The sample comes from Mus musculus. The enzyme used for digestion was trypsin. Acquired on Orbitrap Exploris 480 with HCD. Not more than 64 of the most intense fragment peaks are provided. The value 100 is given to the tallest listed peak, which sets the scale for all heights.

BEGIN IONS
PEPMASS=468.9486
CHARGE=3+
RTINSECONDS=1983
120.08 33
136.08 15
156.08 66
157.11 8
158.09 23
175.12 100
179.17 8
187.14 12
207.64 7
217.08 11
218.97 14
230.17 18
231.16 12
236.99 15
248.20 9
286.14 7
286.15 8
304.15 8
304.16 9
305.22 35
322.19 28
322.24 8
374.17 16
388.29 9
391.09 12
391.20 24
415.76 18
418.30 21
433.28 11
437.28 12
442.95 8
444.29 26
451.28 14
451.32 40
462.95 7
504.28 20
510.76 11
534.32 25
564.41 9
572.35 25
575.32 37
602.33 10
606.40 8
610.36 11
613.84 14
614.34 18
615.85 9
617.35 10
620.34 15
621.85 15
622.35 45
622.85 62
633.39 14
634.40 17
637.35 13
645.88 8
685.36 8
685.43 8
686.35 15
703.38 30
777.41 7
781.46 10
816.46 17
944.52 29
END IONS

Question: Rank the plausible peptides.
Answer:
1. [TMTpro]-RQLQAISER	secure

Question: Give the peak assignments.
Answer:
y1-H2O	157.11
y1-NH3	158.09
y1	175.12
b1^2+	231.16
y2-H2O	286.15
y2	304.16
whole tag	305.22
y3-NH3	374.17
y3	391.20
b4^2+	415.76
b5^2+	451.28
parent-H2O^3+	462.95
y4	504.28
b2-NH3	572.35
y5	575.32
y6-H2O	685.36
b3-NH3	685.43
y6-NH3	686.35
y6	703.38
y7	816.46
y8	944.52

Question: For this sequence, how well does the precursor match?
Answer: Theoretical m/z = 468.9463, thus error = +5.0 ppm.